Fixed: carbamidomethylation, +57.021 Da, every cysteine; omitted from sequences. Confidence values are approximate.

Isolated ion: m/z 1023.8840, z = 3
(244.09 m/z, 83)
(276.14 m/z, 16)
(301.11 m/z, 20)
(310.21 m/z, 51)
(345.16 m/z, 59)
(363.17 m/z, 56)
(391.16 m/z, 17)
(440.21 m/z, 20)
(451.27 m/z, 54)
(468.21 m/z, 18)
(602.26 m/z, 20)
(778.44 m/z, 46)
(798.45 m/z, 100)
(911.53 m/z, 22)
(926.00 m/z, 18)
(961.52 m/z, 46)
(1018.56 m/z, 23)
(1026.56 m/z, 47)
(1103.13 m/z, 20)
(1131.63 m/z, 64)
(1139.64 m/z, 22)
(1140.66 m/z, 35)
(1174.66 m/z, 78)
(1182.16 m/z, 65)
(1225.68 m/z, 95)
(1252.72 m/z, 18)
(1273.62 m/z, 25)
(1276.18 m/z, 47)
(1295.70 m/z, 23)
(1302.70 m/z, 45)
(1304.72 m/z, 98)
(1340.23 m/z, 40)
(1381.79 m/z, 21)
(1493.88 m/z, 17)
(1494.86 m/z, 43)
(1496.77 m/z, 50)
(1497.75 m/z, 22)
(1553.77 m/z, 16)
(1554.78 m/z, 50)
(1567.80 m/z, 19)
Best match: ADGFAGTSTGGLIALGLARGAPIAEIVDIYR, carrying an aluminium ion in place of three protons (+23.958 Da) at an undetermined site - 0.40; alternatively none of these - 0.60
Fragment ions:
451.27,y3
778.44,y6
1496.77,y13
1567.80,y14
926.00,y17++
961.52,y18++
1103.13,y21++
1131.63,y22++
1182.16,y23++
1225.68,y24++
1276.18,y25++
1304.72,y26++
1340.23,y27++
244.09,b3
391.16,b4
1295.70,y26-H2O++
602.26,b7-H2O
363.17,a4
276.14,internal GFA

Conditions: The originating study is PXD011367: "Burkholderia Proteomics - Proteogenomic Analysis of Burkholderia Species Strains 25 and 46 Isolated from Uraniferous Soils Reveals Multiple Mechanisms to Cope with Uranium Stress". The origin of the sample is Burkholderia sp. H5.7(2011). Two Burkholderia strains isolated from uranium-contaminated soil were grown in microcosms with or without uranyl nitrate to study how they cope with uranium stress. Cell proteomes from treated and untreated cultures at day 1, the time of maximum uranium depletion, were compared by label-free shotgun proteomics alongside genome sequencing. Experimental condition: strain: SRS-46; genome: SAMN08567954; material: cells; treatment: untreated (no uranium); dose: 0 µM uranium; time: 1 day; medium: 4 M medium with 0.04% yeast extract. Proteolysis was carried out with trypsin. Data were collected on Q Exactive.